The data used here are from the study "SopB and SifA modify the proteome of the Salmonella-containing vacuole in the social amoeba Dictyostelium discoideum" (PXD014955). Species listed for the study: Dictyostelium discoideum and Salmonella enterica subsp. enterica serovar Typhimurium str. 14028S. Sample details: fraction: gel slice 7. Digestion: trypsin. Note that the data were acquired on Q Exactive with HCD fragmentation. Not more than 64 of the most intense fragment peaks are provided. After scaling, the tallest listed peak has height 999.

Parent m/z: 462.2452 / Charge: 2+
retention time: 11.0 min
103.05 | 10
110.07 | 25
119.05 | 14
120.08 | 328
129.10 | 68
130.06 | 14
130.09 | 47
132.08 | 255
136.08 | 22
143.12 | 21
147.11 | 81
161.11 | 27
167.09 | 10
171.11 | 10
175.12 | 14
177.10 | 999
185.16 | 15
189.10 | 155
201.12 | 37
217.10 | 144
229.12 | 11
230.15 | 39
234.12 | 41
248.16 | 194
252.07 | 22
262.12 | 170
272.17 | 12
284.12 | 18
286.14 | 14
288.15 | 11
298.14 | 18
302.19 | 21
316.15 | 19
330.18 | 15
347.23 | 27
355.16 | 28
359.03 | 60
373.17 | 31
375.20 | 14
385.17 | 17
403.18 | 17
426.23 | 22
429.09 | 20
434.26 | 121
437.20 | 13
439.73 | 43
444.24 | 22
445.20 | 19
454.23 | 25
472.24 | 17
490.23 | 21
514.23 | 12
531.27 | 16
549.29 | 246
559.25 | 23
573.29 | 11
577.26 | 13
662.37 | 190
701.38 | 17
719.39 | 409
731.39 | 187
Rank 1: [+57.0215]-FGIDSVTK - probable, 85%; else none of these - outside chance, 15%
Elemental formula: C41H66N10O14
Share of listed intensity explained: 72%
Taxon: Dictyostelium discoideum
Order taken from the database: none
Matched peaks:
  147.11 y1
  248.16 y2
  347.23 y3
  434.26 y4
  549.29 y5
  662.37 y6
  719.39 y7
  262.12 b2
  375.20 b3
  490.23 b4
  577.26 b5
  129.10 y1-H2O
  130.09 y1-NH3
  230.15 y2-H2O
  531.27 y5-H2O
  701.38 y7-H2O
  559.25 b5-H2O
  177.10 a1
  234.12 a2
  143.12 internal GI-CO
  171.11 internal GI
  201.12 internal VT
  229.12 internal ID
  286.14 internal GID
  288.15 internal SVT
  298.14 internal IDS-H2O
  316.15 internal IDS
  373.17 internal GIDS
  403.18 internal DSVT
  120.08 immonium F